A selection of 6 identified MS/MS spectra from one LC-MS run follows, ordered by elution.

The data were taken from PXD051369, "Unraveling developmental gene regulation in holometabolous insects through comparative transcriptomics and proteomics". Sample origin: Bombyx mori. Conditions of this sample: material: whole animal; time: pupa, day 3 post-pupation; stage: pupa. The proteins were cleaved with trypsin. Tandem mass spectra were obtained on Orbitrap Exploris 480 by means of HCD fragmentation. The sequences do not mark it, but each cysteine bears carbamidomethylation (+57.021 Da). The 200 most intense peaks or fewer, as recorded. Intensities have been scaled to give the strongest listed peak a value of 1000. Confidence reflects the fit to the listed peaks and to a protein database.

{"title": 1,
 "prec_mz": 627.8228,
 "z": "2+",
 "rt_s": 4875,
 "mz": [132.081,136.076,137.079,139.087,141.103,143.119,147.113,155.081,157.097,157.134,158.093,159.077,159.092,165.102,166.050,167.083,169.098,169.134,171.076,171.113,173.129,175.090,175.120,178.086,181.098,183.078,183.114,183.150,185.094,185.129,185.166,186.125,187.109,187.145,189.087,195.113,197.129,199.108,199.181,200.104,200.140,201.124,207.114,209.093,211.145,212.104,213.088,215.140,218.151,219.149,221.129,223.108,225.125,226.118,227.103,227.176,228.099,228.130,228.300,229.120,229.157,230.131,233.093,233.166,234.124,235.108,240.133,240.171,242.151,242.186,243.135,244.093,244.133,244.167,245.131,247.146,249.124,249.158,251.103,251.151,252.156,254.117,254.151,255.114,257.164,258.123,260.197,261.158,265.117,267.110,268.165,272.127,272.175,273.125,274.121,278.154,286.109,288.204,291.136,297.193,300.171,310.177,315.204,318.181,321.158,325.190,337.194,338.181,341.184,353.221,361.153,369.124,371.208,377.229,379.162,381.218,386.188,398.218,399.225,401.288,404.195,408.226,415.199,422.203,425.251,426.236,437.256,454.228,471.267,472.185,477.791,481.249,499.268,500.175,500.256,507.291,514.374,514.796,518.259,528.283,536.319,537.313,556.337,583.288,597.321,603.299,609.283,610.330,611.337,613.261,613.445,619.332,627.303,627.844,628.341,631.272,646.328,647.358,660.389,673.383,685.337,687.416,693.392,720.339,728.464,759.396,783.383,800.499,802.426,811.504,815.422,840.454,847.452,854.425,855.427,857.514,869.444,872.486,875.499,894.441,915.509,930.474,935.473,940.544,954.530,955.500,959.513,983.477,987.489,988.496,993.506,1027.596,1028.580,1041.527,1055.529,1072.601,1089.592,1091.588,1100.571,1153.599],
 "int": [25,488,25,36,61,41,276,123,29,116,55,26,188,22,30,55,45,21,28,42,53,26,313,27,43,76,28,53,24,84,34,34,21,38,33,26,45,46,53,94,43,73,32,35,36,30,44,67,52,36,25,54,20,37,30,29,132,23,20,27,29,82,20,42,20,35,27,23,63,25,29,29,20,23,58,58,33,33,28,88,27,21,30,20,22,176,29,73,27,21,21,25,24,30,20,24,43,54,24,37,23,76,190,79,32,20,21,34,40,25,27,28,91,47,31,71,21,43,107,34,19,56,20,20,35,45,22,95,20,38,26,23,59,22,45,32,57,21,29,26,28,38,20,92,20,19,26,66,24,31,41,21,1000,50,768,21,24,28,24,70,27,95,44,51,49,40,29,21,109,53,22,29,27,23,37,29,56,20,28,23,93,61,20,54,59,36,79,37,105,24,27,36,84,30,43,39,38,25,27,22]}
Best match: YSEM(+15.99)DVILLR - secure
Molecular formula: C55H91N13O18S
Error: -1.2 ppm
Bonds covered: 9 of 9
Ion assignments: 136.076 is imm(Y) | 137.079 is imm(Y) M+1 | 158.093 is y(1)-NH3 | 175.120 is y(1) | 223.108 is a(2) | 233.093 is b(2)-H2O | 251.103 is b(2) | 288.204 is y(2) | 401.288 is y(3) | 514.374 is y(4) | 613.445 is y(5) | 728.464 is y(6) | 811.504 is y(7)-CH4SO | 875.499 is y(7) | 940.544 is y(8)-CH4SO | 1091.588 is y(9)

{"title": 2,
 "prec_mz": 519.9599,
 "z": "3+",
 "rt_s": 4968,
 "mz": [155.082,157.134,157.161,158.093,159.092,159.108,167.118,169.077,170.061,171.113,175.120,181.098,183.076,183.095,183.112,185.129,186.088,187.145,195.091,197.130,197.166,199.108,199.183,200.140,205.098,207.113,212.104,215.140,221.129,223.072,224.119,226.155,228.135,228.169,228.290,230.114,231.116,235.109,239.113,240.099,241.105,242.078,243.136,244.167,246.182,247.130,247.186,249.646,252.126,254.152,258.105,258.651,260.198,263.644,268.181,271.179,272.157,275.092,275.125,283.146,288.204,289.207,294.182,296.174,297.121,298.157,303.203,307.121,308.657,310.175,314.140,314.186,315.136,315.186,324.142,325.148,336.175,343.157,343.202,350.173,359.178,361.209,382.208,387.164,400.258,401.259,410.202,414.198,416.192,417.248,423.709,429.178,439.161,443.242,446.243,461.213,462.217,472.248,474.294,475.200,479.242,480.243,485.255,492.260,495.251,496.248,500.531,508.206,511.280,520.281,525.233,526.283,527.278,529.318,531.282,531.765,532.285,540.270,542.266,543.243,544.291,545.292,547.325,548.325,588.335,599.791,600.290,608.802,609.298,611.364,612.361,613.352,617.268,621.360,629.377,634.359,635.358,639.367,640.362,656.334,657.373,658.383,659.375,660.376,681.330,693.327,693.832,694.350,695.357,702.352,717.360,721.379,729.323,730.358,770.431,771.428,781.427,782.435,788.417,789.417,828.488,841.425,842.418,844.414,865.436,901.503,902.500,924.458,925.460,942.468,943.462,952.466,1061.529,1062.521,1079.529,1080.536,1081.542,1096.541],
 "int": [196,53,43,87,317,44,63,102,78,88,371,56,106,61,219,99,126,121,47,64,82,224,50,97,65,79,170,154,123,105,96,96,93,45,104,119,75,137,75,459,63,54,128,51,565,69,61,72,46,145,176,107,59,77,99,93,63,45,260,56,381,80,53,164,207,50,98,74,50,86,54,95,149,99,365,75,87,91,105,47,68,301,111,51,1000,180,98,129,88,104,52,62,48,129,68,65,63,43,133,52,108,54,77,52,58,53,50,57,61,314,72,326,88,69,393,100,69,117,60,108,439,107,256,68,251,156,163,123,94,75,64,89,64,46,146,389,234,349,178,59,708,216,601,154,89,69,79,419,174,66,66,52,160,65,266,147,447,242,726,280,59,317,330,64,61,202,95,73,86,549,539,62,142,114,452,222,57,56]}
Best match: KWQTLIEANIDVK - secure
Molecular formula: C71H116N18O21
Error: +1.0 ppm
Bonds covered: 10 of 12
Taxon: Bombyx mori
Ion assignments: 158.093 is b(2)^2 | 159.092 is imm(W) | 228.169 is y(2)-H2O | 246.182 is y(2) | 247.186 is y(2) M+1 | 263.644 is b(4)-H2O^2 | 298.157 is b(2)-NH3 | 315.186 is b(2) | 343.202 is y(3)-H2O | 361.209 is y(3) | 414.198 is internal ANID | 416.192 is internal WQT | 443.242 is b(3) | 474.294 is y(4) | 526.283 is b(4)-H2O | 544.291 is b(4) | 545.292 is b(4) M+1 | 588.335 is y(5) | 629.377 is a(5) | 639.367 is b(5)-H2O | 657.373 is b(5) | 659.375 is y(6) | 660.376 is y(6) M+1 | 788.417 is y(7) | 789.417 is y(7) M+1 | 901.503 is y(8) | 902.500 is y(8) M+1
Looks chimeric with: EQFSFPGVK/2 at m/z 519.77, with 303.203 is y(3) | 400.258 is y(4) | 547.325 is y(5) | 634.359 is y(6) | 781.427 is y(7)

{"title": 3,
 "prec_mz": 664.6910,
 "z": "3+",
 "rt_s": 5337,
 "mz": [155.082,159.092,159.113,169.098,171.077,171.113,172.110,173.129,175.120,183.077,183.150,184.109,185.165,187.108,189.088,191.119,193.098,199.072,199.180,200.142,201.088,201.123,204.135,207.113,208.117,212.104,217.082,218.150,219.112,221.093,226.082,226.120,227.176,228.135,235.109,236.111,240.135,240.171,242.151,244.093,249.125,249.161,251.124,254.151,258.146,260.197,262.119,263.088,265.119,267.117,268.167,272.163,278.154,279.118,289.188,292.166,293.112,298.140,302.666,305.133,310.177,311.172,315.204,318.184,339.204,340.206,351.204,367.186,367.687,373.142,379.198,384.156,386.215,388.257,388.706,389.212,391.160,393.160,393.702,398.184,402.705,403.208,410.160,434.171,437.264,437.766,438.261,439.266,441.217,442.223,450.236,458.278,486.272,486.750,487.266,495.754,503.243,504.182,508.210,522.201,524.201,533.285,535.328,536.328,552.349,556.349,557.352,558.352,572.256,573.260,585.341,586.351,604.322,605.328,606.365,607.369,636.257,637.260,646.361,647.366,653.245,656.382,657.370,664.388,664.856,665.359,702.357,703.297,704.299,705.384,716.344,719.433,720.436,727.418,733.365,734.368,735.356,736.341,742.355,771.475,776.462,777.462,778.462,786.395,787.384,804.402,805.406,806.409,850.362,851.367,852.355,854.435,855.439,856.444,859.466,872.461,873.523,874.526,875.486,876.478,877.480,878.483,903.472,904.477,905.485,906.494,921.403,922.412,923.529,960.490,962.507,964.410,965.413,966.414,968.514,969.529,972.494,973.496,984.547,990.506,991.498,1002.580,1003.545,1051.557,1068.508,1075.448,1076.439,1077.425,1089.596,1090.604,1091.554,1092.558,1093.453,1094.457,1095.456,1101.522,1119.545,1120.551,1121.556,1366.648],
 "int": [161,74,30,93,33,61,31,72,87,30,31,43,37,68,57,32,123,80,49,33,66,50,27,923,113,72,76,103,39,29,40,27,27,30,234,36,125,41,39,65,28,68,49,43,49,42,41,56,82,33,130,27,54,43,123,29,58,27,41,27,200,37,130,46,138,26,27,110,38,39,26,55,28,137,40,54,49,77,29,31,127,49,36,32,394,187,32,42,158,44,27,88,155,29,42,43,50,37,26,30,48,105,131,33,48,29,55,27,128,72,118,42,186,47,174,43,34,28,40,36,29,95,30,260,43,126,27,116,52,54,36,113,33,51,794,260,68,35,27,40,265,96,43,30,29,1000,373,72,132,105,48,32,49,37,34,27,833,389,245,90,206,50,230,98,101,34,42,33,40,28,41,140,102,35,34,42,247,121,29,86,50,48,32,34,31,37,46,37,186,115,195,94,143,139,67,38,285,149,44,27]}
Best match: RQTFAEAVSEPGLAFVAAK - secure
Molecular formula: C90H142N24O27
Error: +1.8 ppm
Bonds covered: 14 of 18
Ion assignments: 155.082 is internal PG | 159.113 is internal VS-CO | 169.098 is internal VS-H2O | 171.113 is internal AV | 183.077 is internal AE-H2O | 187.108 is internal VS | 189.088 is internal SE-CO | 191.119 is internal FA-CO | 199.072 is internal SE-H2O | 200.142 is y(2)-H2O | 201.088 is internal AE | 201.123 is y(2)-NH3 | 217.082 is internal SE | 218.150 is y(2) | 219.112 is internal FA | 240.135 is internal AVS-H2O | 242.151 is internal GLA | 249.125 is internal TF | 258.146 is internal AVS | 268.167 is y(5)^2 | 272.163 is y(3)-NH3 | 289.188 is y(3) | 302.666 is b(5)^2 | 318.184 is internal AFV | 339.204 is internal PGLA | 340.206 is internal PGLA M+1 | 367.186 is b(6)^2 | 367.687 is b(6)^2 M+1 | 386.215 is b(3) | 388.257 is y(4) | 393.702 is b(7)-H2O^2 | 402.705 is b(7)^2 | 403.208 is b(7)^2 M+1 | 437.264 is y(9)^2 | 437.766 is y(9)^2 M+1 | 486.272 is internal PGLAF | 486.750 is b(9)-H2O^2 | 495.754 is b(9)^2 | 533.285 is b(4) | 535.328 is y(5) | 536.328 is y(5) M+1 | 585.341 is internal PGLAFV | 604.322 is b(5) | 605.328 is b(5) M+1 | 606.365 is y(6) | 607.369 is y(6) M+1 | 716.344 is b(6)-NH3 | 733.365 is b(6) | 734.368 is b(6) M+1 | 776.462 is y(8) | 777.462 is y(8) M+1 | 778.462 is y(8) M+2 | 786.395 is b(7)-H2O | 787.384 is b(7)-NH3 | 804.402 is b(7) | 805.406 is b(7) M+1 | 806.409 is b(7) M+2 | 873.523 is y(9) | 874.526 is y(9) M+1 | 903.472 is b(8) | 904.477 is b(8) M+1 | 905.485 is b(8) M+2 | 906.494 is b(8) M+3 | 962.507 is a(9) | 972.494 is b(9)-H2O | 973.496 is b(9)-H2O M+1 | 984.547 is y(10)-H2O | 990.506 is b(9) | 1089.596 is y(11) | 1090.604 is y(11) M+1 | 1091.554 is a(10) | 1092.558 is a(10) M+1 | 1119.545 is b(10) | 1120.551 is b(10) M+1 | 1121.556 is b(10) M+2
Looks chimeric with: AYENFMMMYK/2 at m/z 664.28, with 235.109 is b(2) | 310.177 is y(2) | 441.217 is y(3) | 572.256 is y(4) | 703.297 is y(5) | 964.410 is y(7) | 1093.453 is y(8)

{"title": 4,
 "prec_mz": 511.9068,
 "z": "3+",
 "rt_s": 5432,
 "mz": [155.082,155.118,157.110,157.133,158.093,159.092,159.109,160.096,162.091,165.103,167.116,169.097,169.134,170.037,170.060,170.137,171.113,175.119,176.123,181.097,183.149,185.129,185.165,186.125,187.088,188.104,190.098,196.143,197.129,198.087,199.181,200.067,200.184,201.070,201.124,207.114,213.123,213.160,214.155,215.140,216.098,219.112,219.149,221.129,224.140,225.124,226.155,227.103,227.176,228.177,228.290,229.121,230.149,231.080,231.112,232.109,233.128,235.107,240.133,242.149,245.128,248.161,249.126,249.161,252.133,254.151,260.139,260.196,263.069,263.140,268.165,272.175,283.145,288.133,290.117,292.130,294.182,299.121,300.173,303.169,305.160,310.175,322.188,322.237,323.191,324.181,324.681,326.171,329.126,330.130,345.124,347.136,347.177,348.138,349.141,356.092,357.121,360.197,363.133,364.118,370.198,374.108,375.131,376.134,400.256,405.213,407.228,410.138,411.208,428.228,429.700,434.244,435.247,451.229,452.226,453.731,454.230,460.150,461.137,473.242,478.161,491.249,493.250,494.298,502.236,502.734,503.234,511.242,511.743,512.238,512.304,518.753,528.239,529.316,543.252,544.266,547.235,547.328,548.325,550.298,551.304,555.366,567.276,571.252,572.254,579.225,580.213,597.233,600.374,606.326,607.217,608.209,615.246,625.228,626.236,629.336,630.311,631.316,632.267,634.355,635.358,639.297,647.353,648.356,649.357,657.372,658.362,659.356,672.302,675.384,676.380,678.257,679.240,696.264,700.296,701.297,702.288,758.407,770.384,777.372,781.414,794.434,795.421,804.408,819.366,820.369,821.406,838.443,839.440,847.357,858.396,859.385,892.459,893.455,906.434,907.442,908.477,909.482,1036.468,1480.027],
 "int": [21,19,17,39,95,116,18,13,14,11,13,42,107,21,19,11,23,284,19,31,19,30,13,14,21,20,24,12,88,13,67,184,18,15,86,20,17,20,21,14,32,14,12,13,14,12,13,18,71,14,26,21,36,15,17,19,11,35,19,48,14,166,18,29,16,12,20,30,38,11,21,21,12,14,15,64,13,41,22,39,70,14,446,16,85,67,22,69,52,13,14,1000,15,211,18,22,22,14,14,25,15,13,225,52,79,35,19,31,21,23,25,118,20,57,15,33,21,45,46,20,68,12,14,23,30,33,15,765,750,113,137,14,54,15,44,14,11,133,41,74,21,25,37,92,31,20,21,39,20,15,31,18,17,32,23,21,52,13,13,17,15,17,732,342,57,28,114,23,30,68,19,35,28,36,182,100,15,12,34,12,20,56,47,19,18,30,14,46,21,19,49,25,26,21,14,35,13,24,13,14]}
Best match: NTM(+15.99)DFAYQLWTK - secure
Molecular formula: C70H100N16O21S
Error: +1.0 ppm
Bonds covered: 9 of 11
Ion assignments: 159.092 is imm(W) | 160.096 is imm(W) M+1 | 188.104 is a(2) | 198.087 is b(2)-H2O | 216.098 is b(2) | 230.149 is y(2)-H2O | 248.161 is y(2) | 345.124 is b(3)-H2O | 363.133 is b(3) | 411.208 is y(6)-NH3^2 | 434.244 is y(3) | 435.247 is y(3) M+1 | 460.150 is b(4)-H2O | 461.137 is b(4)-NH3 | 478.161 is b(4) | 529.316 is y(4)-H2O | 547.328 is y(4) | 597.233 is a(5) | 607.217 is b(5)-H2O | 608.209 is b(5)-NH3 | 625.228 is b(5) | 626.236 is b(5) M+1 | 632.267 is b(6)-CH4SO | 657.372 is y(5)-H2O | 658.362 is y(5)-NH3 | 675.384 is y(5) | 678.257 is b(6)-H2O | 679.240 is b(6)-NH3 | 696.264 is b(6) | 821.406 is y(6)-NH3 | 838.443 is y(6) | 839.440 is y(6) M+1 | 892.459 is y(7)-NH3 | 893.455 is y(7)-NH3 M+1 | 909.482 is y(7) | 1036.468 is b(9)-CH4SO

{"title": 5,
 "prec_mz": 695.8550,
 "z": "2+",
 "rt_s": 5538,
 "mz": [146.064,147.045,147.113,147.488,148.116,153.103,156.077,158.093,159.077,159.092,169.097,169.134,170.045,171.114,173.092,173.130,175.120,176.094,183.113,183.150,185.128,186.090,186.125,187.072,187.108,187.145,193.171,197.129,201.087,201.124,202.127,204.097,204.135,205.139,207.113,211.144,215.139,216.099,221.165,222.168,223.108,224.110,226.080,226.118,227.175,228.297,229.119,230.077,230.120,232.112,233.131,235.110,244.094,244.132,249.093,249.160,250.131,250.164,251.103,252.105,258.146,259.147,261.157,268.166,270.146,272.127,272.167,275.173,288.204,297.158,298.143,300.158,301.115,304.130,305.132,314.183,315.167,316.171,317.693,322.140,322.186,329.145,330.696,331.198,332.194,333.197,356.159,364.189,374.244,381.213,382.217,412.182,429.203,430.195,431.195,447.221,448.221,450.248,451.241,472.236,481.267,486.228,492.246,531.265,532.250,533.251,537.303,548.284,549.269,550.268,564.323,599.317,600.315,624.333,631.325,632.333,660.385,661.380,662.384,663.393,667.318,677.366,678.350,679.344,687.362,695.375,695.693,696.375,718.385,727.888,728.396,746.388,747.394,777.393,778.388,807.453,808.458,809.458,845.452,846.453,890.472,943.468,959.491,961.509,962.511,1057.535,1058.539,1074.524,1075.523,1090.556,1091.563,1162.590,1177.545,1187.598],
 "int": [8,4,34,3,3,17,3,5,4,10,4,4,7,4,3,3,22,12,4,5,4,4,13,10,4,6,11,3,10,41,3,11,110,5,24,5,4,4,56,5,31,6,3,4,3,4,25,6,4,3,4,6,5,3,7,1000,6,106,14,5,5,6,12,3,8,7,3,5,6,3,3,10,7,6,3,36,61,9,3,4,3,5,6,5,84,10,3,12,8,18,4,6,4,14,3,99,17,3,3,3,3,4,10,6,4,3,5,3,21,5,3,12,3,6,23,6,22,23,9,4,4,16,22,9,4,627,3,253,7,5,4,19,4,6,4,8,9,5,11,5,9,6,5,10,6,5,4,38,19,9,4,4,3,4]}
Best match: DRDVLFVNDINA - probable
Molecular formula: C60H95N17O21
Error: +4.7 ppm
Bonds covered: 7 of 11
Taxon: Bombyx mori
Ion assignments: 186.090 is y(2)-H2O | 187.072 is y(2)-NH3 | 204.097 is y(2) | 300.158 is y(3)-NH3 | 486.228 is b(4) | 599.317 is b(5) | 600.315 is b(5) M+1 | 718.385 is a(6) | 746.388 is b(6) | 747.394 is b(6) M+1 | 845.452 is b(7) | 846.453 is b(7) M+1 | 959.491 is b(8) | 1074.524 is b(9) | 1075.523 is b(9) M+1 | 1187.598 is b(10)

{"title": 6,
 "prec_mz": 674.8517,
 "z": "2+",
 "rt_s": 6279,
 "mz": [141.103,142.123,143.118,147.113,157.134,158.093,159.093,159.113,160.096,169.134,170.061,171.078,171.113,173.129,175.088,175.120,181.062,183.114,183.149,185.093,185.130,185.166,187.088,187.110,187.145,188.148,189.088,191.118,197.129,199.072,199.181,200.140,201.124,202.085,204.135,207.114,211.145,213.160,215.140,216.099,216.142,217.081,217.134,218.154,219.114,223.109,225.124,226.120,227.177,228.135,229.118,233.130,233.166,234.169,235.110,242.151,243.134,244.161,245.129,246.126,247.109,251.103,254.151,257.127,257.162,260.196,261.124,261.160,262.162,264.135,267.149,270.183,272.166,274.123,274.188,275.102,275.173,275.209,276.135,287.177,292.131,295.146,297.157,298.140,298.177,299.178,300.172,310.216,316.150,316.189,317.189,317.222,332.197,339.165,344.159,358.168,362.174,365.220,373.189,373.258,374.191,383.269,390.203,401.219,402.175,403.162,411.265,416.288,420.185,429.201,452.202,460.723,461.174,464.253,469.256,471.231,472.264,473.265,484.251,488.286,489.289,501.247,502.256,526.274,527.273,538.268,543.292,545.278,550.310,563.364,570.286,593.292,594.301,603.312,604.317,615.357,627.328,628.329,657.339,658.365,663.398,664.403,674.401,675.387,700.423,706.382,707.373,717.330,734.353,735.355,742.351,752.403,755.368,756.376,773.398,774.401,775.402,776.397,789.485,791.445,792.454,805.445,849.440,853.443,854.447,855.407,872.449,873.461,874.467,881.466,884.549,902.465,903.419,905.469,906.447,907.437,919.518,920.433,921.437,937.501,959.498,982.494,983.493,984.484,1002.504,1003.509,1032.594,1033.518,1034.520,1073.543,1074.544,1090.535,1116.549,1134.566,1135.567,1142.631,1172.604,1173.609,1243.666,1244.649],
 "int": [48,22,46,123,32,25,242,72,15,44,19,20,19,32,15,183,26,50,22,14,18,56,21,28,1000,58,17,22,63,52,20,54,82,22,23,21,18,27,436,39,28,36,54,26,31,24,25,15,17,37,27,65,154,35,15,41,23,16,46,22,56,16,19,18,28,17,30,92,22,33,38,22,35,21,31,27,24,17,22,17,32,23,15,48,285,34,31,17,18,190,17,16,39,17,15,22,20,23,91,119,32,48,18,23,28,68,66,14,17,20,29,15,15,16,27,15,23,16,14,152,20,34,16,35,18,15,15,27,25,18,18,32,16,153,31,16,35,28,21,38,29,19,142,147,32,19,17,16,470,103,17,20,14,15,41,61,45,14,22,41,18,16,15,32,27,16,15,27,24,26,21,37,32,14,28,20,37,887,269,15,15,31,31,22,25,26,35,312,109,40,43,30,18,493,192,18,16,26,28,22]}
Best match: TLTLWMDDVVR - secure
Molecular formula: C60H97N15O18S
Error: +2.4 ppm
Bonds covered: 9 of 10
Ion assignments: 158.093 is y(1)-NH3 | 159.093 is imm(W) | 160.096 is imm(W) M+1 | 175.120 is y(1) | 187.145 is a(2) | 188.148 is a(2) M+1 | 197.129 is b(2)-H2O | 215.140 is b(2) | 216.142 is b(2) M+1 | 257.162 is y(2)-NH3 | 274.188 is y(2) | 298.177 is b(3)-H2O | 299.178 is b(3)-H2O M+1 | 300.172 is internal LW | 316.189 is b(3) | 373.258 is y(3) | 401.219 is internal TLW | 411.265 is b(4)-H2O | 429.201 is internal DDVV | 452.202 is y(7)-NH3^2 | 460.723 is y(7)^2 | 461.174 is internal MDDV | 488.286 is y(4) | 489.289 is y(4) M+1 | 603.312 is y(5) | 604.317 is y(5) M+1 | 615.357 is b(5) | 717.330 is y(6)-NH3 | 734.353 is y(6) | 735.355 is y(6) M+1 | 920.433 is y(7) | 921.437 is y(7) M+1 | 1033.518 is y(8) | 1034.520 is y(8) M+1 | 1116.549 is y(9)-H2O | 1134.566 is y(9) | 1135.567 is y(9) M+1
Looks chimeric with: FALYNIATATSVDIANGQR/3 at m/z 675.69, with 219.114 is b(2) | 332.197 is b(3) | 545.278 is y(5) | 658.365 is y(6) | 773.398 is y(7) | 959.498 is y(9)